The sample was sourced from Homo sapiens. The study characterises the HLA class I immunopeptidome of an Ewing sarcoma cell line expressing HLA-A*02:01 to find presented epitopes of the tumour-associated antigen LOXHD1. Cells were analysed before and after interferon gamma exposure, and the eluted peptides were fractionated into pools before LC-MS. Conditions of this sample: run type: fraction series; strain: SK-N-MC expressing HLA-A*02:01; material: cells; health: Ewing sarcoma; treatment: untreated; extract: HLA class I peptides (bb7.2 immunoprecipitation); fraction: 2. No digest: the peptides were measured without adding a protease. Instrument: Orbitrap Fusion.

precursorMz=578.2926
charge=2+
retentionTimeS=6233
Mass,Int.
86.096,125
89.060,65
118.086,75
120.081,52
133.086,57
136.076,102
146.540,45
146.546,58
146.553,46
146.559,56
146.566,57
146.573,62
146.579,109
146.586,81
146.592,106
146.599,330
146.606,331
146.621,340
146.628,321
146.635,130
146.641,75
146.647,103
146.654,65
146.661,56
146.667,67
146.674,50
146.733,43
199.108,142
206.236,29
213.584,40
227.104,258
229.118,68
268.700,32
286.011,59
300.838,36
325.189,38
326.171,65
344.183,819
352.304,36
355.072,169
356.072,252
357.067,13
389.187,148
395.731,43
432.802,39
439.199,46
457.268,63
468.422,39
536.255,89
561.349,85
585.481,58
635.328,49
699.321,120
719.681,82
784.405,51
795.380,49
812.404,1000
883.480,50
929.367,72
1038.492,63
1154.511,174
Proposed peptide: M(ox)LQFYIPEV
Chance of being right: 0.99
Other candidates: none
PTMs: oxidation on M1; Chemical formula: C55H82N10O15S; Bond coverage: 5 of 8; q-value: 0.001; Species: Homo sapiens
Fragment ions:
- immonium L/I, 86.096
- y1, 118.086
- immonium F, 120.081
- immonium Y, 136.076
- y2-18, 229.118
- b3-64, 325.189
- y3-18, 326.171
- y3, 344.183
- b3, 389.187
- int. QFY, 439.199
- y4, 457.268
- b4, 536.255
- b5, 699.321
- a6, 784.405
- b6-17, 795.380
- b6, 812.404
- b8, 1038.492